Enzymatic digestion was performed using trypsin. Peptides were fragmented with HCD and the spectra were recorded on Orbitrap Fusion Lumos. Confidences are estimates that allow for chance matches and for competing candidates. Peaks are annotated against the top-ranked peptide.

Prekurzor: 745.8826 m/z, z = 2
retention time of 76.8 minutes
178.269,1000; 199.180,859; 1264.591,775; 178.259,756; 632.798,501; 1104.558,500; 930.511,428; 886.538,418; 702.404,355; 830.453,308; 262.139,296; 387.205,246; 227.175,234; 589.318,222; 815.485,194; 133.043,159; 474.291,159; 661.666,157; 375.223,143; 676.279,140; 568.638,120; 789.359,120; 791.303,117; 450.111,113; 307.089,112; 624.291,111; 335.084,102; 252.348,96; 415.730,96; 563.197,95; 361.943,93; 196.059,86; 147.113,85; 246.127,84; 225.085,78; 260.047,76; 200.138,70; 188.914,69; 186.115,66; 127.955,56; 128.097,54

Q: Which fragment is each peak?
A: y1 (147.113) | y2 (262.139) | y3 (375.223) | y4 (474.291) | y5 (589.318) | y6 (702.404) | y7 (815.485) | y8 (930.511) | y9 (1104.558) | y10 (1264.591) | y10++ (632.798) | b2 (227.175) | b3 (387.205) | b5 (676.279) | b6 (789.359) | y10-NH3++ (624.291) | a2 (199.180) | internal-C(+57.02)C(+71.04)-CO (307.089) | internal-C(+57.02)C(+71.04) (335.084) | internal-C(+57.02)C(+71.04)D (450.111) | internal-IC(+57.02)C(+71.04)D (563.197) | imm. C(cam) (133.043)

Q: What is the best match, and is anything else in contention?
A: LIC(+57.02)C(+71.04)DILDVLDK
Chance of being right: 90%